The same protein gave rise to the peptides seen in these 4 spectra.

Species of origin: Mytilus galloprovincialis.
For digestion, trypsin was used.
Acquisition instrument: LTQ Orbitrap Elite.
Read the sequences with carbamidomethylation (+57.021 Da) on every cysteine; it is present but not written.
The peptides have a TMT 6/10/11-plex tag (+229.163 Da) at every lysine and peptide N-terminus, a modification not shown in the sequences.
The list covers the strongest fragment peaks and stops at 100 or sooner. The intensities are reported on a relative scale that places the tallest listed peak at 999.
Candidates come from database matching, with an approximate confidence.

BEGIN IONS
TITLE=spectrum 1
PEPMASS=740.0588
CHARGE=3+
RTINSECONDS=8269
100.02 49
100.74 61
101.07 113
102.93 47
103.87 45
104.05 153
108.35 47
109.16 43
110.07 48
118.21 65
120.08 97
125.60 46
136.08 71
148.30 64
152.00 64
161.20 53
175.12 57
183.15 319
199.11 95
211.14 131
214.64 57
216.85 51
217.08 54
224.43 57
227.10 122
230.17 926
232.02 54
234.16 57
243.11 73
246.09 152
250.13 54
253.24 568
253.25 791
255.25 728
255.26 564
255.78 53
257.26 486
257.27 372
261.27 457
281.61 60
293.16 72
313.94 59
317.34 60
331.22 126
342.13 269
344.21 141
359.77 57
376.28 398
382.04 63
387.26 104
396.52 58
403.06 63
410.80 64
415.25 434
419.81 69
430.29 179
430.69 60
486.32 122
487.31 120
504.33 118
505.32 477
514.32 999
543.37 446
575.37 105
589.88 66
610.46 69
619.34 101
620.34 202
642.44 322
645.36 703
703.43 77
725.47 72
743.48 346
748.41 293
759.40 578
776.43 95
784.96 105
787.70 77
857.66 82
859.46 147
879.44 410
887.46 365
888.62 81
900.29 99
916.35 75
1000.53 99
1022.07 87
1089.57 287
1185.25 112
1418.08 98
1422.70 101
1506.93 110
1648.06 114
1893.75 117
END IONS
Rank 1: NAVMNQLEPIMQDEK
Est. probability: 0.99
Labelled peaks: [(514.32, "b3"), (230.17, "intact tag"), (645.36, "b4"), (759.40, "b5"), (505.32, "y2"), (415.25, "b2"), (879.44, "y5"), (376.28, "y1"), (887.46, "b6"), (748.41, "y4"), (1089.57, "y7"), (620.34, "y3"), (104.05, "Imm-M"), (859.46, "a6"), (344.21, "b1"), (486.32, "a3"), (487.31, "y2-H2O"), (101.07, "Imm-Q"), (387.26, "a2")]

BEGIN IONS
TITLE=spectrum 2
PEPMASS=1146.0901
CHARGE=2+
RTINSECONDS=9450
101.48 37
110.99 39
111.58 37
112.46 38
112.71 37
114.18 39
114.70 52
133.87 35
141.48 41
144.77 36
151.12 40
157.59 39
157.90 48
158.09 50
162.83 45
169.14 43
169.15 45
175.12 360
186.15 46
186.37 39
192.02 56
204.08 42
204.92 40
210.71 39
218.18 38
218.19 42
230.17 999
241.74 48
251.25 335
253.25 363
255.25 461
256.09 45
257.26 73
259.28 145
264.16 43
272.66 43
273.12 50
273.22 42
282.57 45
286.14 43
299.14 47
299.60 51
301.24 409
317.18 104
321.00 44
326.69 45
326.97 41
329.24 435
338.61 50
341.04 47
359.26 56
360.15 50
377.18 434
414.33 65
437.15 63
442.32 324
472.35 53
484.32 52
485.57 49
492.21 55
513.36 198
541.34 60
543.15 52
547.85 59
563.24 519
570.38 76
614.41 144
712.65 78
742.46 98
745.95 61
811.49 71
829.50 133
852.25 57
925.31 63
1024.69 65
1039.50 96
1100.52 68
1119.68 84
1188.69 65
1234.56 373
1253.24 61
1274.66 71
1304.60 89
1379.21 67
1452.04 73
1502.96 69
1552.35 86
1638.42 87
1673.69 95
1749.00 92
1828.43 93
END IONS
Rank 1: VLATQSIDGTVLWDADSDR
Est. probability: 0.99
Labelled peaks: [(230.17, "intact tag"), (563.24, "y5"), (329.24, "b1"), (377.18, "y3"), (301.24, "a1"), (175.12, "y1"), (442.32, "b2"), (513.36, "b3"), (614.41, "b4"), (829.50, "b6"), (742.46, "b5"), (811.49, "b6-H2O"), (414.33, "a2"), (492.21, "y4"), (273.12, "y2-NH3"), (360.15, "y3-NH3"), (158.09, "y1-NH3"), (286.14, "internal-IDG")]

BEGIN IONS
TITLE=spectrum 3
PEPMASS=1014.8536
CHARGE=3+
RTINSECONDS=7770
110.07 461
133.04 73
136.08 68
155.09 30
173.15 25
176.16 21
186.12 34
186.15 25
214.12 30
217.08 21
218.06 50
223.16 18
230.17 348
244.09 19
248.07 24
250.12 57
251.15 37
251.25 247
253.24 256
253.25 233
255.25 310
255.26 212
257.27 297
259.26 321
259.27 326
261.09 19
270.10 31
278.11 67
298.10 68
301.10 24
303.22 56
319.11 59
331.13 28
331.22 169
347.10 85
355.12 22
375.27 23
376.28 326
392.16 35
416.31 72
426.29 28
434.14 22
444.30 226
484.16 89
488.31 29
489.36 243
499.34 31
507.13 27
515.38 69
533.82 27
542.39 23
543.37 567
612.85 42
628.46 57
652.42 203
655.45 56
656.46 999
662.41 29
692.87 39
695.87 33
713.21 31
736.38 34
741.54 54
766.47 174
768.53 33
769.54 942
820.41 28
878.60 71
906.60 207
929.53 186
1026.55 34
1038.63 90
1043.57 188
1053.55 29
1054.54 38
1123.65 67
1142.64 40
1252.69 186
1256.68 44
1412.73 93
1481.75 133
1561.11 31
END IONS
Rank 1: TIVLLHCGECSASENVNYNYLK
Est. probability: 0.99
Labelled peaks: [(656.46, "b4"), (769.54, "b5"), (543.37, "b3"), (110.07, "Imm-H"), (230.17, "intact tag"), (376.28, "y1"), (489.36, "y2"), (444.30, "b2"), (906.60, "b6"), (652.42, "y3"), (1043.57, "y6"), (1252.69, "b9"), (929.53, "y5"), (766.47, "y4"), (331.22, "b1"), (1481.75, "b11-H2O"), (1412.73, "b10"), (484.16, "internal-HCGE"), (347.10, "internal-CGE"), (133.04, "Imm-C(cam)"), (416.31, "a2"), (878.60, "a6"), (515.38, "a3"), (136.08, "Imm-Y"), (298.10, "internal-HC"), (1123.65, "b8"), (278.11, "internal-NY"), (319.11, "internal-CSA"), (628.46, "a4"), (250.12, "internal-NY-CO"), (303.22, "a1"), (741.54, "a5"), (218.06, "internal-CG"), (1256.68, "y8"), (1142.64, "y7"), (251.15, "internal-LH"), (392.16, "internal-NYN"), (1026.55, "y6-NH3"), (186.12, "internal-NV-CO"), (270.10, "internal-HC-CO"), (214.12, "internal-NV"), (426.29, "b2-H2O"), (820.41, "b13-H2O(2+)"), (331.13, "internal-SEN"), (507.13, "internal-CGEC"), (533.82, "b7(2+)"), (248.07, "internal-CS"), (301.10, "internal-CSA-H2O"), (434.14, "internal-GECS"), (355.12, "internal-HCG"), (217.08, "internal-SE"), (244.09, "internal-EN"), (223.16, "internal-LH-CO")]

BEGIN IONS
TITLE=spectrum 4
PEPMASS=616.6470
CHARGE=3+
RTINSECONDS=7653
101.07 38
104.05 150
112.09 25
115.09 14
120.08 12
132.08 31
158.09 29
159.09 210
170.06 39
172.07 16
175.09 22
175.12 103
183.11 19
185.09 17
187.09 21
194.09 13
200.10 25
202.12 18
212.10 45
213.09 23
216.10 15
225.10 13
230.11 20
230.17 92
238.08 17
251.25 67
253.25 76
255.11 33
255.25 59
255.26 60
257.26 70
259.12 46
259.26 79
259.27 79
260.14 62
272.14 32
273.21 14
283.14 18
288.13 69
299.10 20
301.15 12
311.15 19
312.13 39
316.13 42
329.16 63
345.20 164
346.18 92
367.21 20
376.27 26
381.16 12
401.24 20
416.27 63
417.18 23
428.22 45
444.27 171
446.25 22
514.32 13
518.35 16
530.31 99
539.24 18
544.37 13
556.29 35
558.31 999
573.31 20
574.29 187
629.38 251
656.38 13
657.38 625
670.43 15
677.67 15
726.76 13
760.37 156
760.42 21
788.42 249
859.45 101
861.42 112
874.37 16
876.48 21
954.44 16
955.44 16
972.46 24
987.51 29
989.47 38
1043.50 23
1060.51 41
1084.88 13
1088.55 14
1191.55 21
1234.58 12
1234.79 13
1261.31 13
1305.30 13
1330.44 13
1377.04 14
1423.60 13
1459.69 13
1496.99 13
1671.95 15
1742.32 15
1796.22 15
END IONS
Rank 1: DVNVMAQTWEVGNR
Est. probability: 0.99
Labelled peaks: [(558.31, "b3"), (657.38, "b4"), (629.38, "a4"), (788.42, "b5"), (159.09, "Imm-W"), (574.29, "y5"), (444.27, "b2"), (345.20, "b1"), (760.37, "y6"), (104.05, "Imm-M"), (861.42, "y7"), (175.12, "y1"), (859.45, "b6"), (530.31, "a3"), (230.17, "intact tag"), (346.18, "y3"), (288.13, "internal-TW"), (329.16, "y3-NH3"), (416.27, "a2"), (260.14, "internal-TW-CO"), (212.10, "internal-QT-H2O"), (428.22, "y4-NH3"), (316.13, "internal-WE"), (1060.51, "y9"), (101.07, "Imm-Q"), (556.29, "y5-H2O"), (272.14, "y2-NH3"), (158.09, "y1-NH3"), (987.51, "b7"), (200.10, "internal-AQ"), (112.09, "Imm-R-NH3"), (972.46, "y8-NH3"), (1043.50, "y9-NH3"), (417.18, "internal-TWE"), (760.42, "a5"), (1191.55, "y10"), (230.11, "internal-QT"), (202.12, "internal-QT-CO"), (283.14, "internal-AQT-H2O"), (172.07, "internal-GN"), (1088.55, "b8"), (301.15, "internal-AQT")]

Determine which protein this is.
VWFD domain-containing protein (MGAL_10B075027, A0A8B6DL53).